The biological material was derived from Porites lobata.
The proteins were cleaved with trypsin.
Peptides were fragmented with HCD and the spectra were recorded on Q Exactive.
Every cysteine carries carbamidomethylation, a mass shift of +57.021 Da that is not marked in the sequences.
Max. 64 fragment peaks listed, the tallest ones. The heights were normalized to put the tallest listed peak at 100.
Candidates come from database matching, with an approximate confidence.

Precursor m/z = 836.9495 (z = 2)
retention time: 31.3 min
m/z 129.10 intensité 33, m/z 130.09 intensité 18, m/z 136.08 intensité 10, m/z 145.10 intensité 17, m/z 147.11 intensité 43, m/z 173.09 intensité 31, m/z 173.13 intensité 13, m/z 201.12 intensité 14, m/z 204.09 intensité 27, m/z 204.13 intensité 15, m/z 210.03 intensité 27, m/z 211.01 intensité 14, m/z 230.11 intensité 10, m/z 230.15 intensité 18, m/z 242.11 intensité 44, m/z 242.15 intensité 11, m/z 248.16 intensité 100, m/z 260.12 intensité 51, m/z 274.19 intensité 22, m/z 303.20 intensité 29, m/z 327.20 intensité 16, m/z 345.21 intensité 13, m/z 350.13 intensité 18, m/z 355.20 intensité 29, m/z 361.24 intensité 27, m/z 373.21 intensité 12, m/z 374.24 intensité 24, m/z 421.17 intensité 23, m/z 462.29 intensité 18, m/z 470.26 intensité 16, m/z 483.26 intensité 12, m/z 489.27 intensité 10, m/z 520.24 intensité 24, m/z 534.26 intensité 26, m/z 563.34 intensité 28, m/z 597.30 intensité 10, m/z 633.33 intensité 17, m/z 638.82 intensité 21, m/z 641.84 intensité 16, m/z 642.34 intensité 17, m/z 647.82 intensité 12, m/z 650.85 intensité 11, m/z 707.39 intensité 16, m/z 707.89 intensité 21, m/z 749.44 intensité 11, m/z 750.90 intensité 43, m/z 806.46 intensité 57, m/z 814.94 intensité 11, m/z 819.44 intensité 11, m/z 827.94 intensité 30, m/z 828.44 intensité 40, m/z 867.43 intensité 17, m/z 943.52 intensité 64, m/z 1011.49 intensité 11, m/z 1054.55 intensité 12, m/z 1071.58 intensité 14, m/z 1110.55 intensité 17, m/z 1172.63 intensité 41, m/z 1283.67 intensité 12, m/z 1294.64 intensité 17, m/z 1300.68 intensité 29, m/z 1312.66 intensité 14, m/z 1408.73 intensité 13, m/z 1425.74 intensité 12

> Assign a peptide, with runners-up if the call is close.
{"TASIQTQHGSVTTITK": 0.99}

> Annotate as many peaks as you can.
129.10 [y1-H2O]; 130.09 [y1-NH3]; 145.10 [a2]; 147.11 [y1]; 173.09 [b2]; 173.13 [internal SI-CO]; 201.12 [internal SI]; 230.11 [internal QT]; 230.15 [y2-H2O]; 242.11 [b3-H2O]; 242.15 [internal IQ]; 248.16 [y2]; 260.12 [b3]; 345.21 [a4]; 355.20 [b4-H2O]; 361.24 [y3]; 373.21 [b4]; 462.29 [y4]; 483.26 [b5-H2O]; 563.34 [y5]; 597.30 [b12-H2O^2]; 641.84 [y12-H2O^2]; 642.34 [y12-NH3^2]; 647.82 [b13-H2O^2]; 650.85 [y12^2]; 707.39 [y13^2]; 707.89 [y13^2 13C]; 749.44 [y7]; 750.90 [y14^2]; 806.46 [y8]; 827.94 [prec-H2O^2]; 828.44 [prec-NH3^2]; 867.43 [b8]; 943.52 [y9]; 1011.49 [b10]; 1054.55 [y10-NH3]; 1071.58 [y10]; 1110.55 [b11]; 1172.63 [y11]; 1283.67 [y12-NH3]; 1294.64 [b13-H2O]; 1300.68 [y12]; 1312.66 [b13]; 1425.74 [b14]

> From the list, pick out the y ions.
y1, y2, y3, y4, y5, y7, y8, y9, y10, y11, y12, y13 and y14.

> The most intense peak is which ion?
The peak at m/z 248.16 comes from y2, that is, the last 2 residues (TK), charge 1+.